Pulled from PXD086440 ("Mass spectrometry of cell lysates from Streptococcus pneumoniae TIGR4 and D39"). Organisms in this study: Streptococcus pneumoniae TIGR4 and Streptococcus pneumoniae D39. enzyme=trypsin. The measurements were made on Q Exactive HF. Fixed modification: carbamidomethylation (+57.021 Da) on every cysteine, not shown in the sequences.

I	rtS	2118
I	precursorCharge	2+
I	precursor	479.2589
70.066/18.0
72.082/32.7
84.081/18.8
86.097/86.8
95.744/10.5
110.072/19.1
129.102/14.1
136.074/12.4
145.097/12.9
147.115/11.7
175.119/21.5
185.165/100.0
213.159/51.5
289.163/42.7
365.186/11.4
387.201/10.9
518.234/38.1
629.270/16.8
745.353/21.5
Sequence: IVVQGGDNR (99%)
Modifications: none; Chemical formula: C39H68N14O14; Monoisotopic mass: 956.5039 Da; Mass error: -0.7 ppm; Cleavages seen: 4 of 8; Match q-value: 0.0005; Organism: Streptococcus pneumoniae; Neutral mass: 956.503 Da; Residues the ladder does not order: I1-V2, V3-Q4, G5-D7
Peak identities: 72.082 is immonium V, 86.097 is immonium L/I, 175.119 is y1, 185.165 is a2, 213.159 is b2, 289.163 is y2, 518.234 is y5, 629.270 is y6-NH3, 745.353 is y7